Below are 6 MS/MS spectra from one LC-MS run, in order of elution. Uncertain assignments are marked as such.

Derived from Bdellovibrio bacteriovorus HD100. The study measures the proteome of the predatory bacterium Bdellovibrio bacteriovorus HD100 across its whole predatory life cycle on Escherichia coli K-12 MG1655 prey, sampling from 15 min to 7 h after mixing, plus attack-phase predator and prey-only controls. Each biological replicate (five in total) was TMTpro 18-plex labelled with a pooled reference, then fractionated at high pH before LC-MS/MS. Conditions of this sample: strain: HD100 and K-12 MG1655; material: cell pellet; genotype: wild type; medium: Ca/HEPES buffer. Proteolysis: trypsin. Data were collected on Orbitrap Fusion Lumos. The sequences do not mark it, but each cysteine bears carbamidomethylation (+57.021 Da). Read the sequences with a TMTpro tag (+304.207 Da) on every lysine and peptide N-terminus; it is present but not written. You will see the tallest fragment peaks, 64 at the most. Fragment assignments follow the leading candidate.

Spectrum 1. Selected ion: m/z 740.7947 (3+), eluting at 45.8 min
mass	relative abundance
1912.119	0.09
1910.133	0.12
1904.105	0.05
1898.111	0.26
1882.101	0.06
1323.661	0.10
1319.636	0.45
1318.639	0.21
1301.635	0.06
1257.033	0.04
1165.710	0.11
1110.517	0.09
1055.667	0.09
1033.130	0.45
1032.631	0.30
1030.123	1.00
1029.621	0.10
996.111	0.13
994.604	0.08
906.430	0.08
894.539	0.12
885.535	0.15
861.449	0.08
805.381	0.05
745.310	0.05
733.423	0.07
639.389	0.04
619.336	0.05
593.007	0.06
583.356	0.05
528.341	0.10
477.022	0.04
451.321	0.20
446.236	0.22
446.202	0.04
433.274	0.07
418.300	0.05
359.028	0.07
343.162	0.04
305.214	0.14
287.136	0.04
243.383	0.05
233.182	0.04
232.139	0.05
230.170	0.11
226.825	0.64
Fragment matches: y1 +K at 451.321, y4 +KGD at 1055.667, y4++ at 528.341, b1 +L at 418.300, b5 at 1165.710, b5++ at 583.356, b8++ +KGD at 885.535, whole tag at 305.214
Candidates, best first: {"LKAEDKGDK": "high"}
PTMs: only the fixed ones
Cleavages seen: 3 of 8
From protein: Short/branched chain specific acyl-CoA dehydrogenase, mitochondrial (Bd1973, Q6MLN4)
Stretches of unproven order: K2-D5, K6-D8

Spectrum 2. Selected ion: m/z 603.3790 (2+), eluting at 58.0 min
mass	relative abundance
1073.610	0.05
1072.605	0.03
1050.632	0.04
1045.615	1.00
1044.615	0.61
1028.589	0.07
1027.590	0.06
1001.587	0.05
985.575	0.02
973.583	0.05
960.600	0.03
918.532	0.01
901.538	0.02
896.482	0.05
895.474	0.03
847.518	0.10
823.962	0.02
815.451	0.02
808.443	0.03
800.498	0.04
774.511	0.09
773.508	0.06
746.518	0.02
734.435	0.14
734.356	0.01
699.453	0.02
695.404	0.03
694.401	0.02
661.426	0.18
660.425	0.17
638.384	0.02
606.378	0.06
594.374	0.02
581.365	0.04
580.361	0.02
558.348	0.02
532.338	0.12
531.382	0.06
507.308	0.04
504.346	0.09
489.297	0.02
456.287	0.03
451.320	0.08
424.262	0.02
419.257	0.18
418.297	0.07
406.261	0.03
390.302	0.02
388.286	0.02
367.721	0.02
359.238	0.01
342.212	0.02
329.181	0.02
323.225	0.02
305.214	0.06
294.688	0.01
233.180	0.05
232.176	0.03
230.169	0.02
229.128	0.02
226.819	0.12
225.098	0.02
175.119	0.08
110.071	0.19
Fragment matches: y1 +R at 175.119, y3 +LA at 359.238, y6 +VQL at 699.453, y7 +T at 800.498, b1 +T at 406.261, b2 +T at 507.308, b3 +V at 606.378, b4 +Q at 734.435, b5 +L at 847.518, b6 +L at 960.600, y2-NH3 at 229.128, y3-NH3 at 342.212, b2-H2O at 489.297, precursor-H2O++ at 594.374, whole tag at 305.214
Candidates, best first: {"TTVQLLAR": "high"}
PTMs: only the fixed ones
Cleavages seen: 7 of 7
From protein: Bdellovibrio beta-sandwich domain-containing protein (Bd1046, Q6MP22)
Stretches of unproven order: none

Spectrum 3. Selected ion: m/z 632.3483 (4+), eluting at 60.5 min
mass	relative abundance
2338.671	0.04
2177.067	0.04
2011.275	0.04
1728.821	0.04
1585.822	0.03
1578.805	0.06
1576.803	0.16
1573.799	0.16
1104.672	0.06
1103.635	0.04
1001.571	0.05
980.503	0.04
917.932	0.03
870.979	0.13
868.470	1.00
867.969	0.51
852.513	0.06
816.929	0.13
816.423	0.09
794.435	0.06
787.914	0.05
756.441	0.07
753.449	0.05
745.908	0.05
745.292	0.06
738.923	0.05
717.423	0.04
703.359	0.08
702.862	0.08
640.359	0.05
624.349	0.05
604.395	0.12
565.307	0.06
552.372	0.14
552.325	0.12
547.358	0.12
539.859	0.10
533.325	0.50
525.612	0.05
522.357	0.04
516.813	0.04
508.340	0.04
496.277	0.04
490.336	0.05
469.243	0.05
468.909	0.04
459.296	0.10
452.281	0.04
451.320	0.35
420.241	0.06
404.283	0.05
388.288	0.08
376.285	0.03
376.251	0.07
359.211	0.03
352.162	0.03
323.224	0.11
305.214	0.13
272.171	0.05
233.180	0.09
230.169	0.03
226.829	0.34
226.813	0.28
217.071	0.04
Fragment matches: y1 +K at 451.320, y2 +T at 552.372, b4 at 717.423, b6++ +HH at 496.277, b9++ +HFE at 702.862, b9+++ at 468.909, b11++ +LG at 787.914, b11+++ at 525.612, b12++ +G at 816.423, whole tag at 305.214, b9+++ isotope at 469.243, b9++ isotope at 703.359, b12++ isotope at 816.929
Candidates, best first: {"MAPIHHHFELGGLTETK": "high"}
PTMs: only the fixed ones
Cleavages seen: 7 of 16
From protein: Phospho-N-acetylmuramoyl-pentapeptide-transferase (mraY, Q6MIF7)
Stretches of unproven order: M1-I4, H7-E9, L10-G11, L13-E15

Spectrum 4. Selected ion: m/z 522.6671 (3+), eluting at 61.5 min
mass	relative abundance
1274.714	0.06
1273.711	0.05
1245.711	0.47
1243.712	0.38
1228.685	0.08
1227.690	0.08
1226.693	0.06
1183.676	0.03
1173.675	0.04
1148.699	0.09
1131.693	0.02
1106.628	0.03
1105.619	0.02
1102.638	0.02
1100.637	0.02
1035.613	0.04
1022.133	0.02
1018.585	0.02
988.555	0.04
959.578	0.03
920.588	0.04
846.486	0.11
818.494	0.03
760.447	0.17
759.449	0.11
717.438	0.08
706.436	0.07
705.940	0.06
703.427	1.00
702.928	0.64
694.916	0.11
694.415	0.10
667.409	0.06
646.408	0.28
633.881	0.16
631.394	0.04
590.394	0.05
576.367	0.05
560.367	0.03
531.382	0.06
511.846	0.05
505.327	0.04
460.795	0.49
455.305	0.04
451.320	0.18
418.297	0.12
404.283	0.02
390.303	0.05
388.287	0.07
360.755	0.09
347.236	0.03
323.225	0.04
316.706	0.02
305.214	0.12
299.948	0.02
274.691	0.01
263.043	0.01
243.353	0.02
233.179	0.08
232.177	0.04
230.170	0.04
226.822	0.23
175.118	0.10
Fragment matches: y1 +R at 175.118, y3++ +IK at 360.755, y5 +AE at 920.588, y5++ at 460.795, y6 +D at 1035.613, y7 +L at 1148.699, b1 +I at 418.297, b2 +L at 531.382, b3 +D at 646.408, b4 +A at 717.438, b5 +E at 846.486, b6 +I at 959.578, y2-NH3 at 590.394, y6-NH3 at 1018.585, a1 at 390.303, a5 at 818.494, whole tag at 305.214
Candidates, best first: {"ILDAEIKR": "moderate", "ILDAELKR": "very low"}
The I/L forms fit the peaks equally well.

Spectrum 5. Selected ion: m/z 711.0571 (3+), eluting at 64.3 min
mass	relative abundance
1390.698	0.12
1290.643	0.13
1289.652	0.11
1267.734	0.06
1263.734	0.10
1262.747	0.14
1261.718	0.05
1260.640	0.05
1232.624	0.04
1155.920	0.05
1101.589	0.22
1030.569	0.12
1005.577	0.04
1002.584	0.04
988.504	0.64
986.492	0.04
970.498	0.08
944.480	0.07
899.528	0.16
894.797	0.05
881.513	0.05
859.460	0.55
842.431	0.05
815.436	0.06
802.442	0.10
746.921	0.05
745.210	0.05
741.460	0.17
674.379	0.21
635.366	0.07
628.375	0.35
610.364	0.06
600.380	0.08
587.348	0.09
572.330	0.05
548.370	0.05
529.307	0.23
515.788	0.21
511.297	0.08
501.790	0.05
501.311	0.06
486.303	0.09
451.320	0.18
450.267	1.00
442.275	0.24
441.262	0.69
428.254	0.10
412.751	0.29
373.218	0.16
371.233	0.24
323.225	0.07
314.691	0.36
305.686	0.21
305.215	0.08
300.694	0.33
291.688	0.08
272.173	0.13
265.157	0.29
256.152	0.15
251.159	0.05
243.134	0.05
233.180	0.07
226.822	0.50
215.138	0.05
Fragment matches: y2 +PR at 272.173, y3 +T at 373.218, y4 +I at 486.303, y5 +T at 587.348, y6 +S at 674.379, y7 +Q at 802.442, y8 +G at 859.460, y9 +E at 988.504, y10 +I at 1101.589, y11 +M at 1232.624, y12 +G at 1289.652, y13 +T at 1390.698, b1 +H at 442.275, b2 +S at 529.307, b2++ at 265.157, b3 +V at 628.375, b3++ at 314.691, b4 +L at 741.460, b4++ at 371.233, b6 +TG at 899.528, b6++ at 450.267, b7 +M at 1030.569, b7++ at 515.788, b8++ +I at 572.330, y8-NH3 at 842.431, y9-H2O at 970.498, b2-H2O at 511.297, b2-H2O++ at 256.152, b3-H2O at 610.364, b3-H2O++ at 305.686, b5-H2O++ at 412.751, b6-H2O at 881.513, b6-H2O++ at 441.262, a2 at 501.311, a3 at 600.380, internal LT at 215.138, internal IE at 243.134, whole tag at 305.215
Candidates, best first: {"HSVLTGMIEGQSTITPR": "very high"}
PTMs: only the fixed ones
Cleavages seen: 15 of 16
From protein: Adventurous gliding motility protein S (aglS, Q6MKL3)
Stretches of unproven order: P16-R17

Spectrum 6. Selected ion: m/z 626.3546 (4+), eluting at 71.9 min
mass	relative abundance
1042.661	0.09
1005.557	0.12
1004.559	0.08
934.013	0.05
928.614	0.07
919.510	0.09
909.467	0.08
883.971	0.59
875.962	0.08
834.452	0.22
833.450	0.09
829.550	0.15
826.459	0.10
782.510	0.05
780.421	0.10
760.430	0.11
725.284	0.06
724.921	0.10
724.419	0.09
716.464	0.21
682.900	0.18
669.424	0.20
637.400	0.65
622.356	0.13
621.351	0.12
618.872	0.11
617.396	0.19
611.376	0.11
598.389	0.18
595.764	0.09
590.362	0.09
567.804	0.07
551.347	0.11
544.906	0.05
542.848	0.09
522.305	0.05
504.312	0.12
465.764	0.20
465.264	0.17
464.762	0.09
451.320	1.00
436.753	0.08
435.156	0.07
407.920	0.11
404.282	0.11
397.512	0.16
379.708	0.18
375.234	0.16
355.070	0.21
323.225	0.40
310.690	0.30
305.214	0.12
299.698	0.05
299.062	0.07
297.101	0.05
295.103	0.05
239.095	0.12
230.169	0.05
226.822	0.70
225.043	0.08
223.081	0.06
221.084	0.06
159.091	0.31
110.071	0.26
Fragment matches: y1 +K at 451.320, y2 +W at 637.400, b2 +QA at 504.312, b3 +L at 617.396, b4 +V at 716.464, b5 +L at 829.550, b6 +V at 928.614, b7 +N at 1042.661, b8++ +H at 590.362, b9++ +G at 618.872, b11++ +GA at 682.900, b14++ +TAD at 826.459, b15++ +D at 883.971, y2-NH3++ at 310.690, b12-H2O++ at 724.419, b13-NH3++ at 760.430, immonium H at 110.071, immonium W at 159.091, whole tag at 305.214, b12-H2O++ isotope at 724.921
Candidates, best first: {"QALVLVNHGGATADDVWK": "very high"}
PTMs: only the fixed ones
Cleavages seen: 13 of 17
From protein: UDP-N-acetylenolpyruvoylglucosamine reductase (murB, P61433)
Stretches of unproven order: Q1-A2, G10-A11, T12-D14